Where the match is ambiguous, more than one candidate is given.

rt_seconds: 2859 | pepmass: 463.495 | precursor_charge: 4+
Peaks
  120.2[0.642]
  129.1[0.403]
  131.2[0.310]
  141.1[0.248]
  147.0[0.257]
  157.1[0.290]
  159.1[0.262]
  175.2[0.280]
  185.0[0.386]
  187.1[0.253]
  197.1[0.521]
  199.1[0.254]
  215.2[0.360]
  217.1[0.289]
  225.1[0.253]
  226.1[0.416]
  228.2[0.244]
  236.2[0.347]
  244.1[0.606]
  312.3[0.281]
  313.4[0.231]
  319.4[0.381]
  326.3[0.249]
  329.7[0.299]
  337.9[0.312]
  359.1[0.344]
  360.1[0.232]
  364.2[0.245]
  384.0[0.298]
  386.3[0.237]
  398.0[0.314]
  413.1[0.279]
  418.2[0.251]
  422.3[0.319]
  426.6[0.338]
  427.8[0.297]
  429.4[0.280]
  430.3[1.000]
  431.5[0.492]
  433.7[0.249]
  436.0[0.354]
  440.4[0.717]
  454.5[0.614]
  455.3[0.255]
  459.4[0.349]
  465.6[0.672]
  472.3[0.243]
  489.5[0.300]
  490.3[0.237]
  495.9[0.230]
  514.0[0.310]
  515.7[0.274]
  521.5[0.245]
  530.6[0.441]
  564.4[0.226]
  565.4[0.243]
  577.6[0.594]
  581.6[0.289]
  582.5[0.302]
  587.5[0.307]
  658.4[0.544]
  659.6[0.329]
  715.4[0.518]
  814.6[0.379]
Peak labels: 147.0 y1; 244.1 y2; 429.4 y4; 530.6 y5; 225.1 b2; 581.6 b5; 398.0 b8^2; 454.5 b9^2; 459.4 precursor-H2O^4
Peptide: HSIKDAAALVADETGQPK
Estimated confidence: confident, 99%
Lower-ranked matches: none close
Modifications: none
Molecular formula: C79H131N23O28
Intensity explained: 15%
Bonds covered: 8 of 17
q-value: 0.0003
Neutral mass: 1849.951 Da
Order not shown by the fragments: H1-S2, I3-D5, V10-E13, G15-Q16

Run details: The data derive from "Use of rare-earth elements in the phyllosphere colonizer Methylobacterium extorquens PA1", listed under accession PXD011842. The sample comes from Methylorubrum extorquens PA1. Recorded for this sample: strain: PA1; material: bacterial cells. Digestion of the proteins employed trypsin. Acquired on Orbitrap Fusion with HCD. Fragment masses are of low resolution, good to about 0.5 m/z.